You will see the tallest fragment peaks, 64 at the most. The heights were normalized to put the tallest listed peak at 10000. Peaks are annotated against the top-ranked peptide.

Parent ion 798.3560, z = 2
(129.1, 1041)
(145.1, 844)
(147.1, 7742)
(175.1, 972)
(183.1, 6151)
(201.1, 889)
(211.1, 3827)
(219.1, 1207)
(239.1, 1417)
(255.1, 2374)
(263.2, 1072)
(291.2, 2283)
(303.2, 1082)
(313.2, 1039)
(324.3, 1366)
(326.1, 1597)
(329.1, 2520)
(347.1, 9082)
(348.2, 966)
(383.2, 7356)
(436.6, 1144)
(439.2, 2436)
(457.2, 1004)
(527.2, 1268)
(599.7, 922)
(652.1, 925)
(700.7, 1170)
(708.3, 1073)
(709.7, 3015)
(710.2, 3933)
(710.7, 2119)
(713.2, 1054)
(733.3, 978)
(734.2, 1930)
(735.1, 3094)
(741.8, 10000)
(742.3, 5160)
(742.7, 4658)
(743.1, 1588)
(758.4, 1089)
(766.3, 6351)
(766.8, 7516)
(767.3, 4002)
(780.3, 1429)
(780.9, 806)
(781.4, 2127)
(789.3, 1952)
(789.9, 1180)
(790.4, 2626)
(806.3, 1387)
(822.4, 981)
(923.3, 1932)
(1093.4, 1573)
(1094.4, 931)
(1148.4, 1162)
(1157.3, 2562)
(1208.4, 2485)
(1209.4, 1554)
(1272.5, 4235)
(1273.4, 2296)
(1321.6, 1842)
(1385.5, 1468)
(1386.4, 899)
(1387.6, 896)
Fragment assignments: 175.1 (y1), 183.1 (a2), 211.1 (b2), 303.2 (y2), 324.3 (b3), 439.2 (b4), 708.3 (y5), 741.8 (y12++), 789.3 (precursor-H2O++), 822.4 (y6), 923.3 (y7), 1157.3 (y9), 1272.5 (y10), 1273.4 (y10 isotope), 1385.5 (y11), 1386.4 (y11 isotope)
Proposed sequence: IPIDSM(ox)TNEM(ox)EQR
Estimated probability: 99%
Theoretical neutral mass: 1594.6967 Da | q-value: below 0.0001 | Source protein: Integrator complex subunit 7 (Ints7, Q7TQK1) | Position in protein: 868-880 | Neutral mass: 1594.697 Da | Residues the ladder does not order: S5-M6, E9-E11

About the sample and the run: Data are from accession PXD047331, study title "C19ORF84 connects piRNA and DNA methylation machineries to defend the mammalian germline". The sample was taken from Mus musculus. The digesting enzyme was trypsin. Instrument used: Orbitrap Fusion Lumos. Fragmentation used: HCD. The fragment scans are low resolution (about ±0.5 m/z).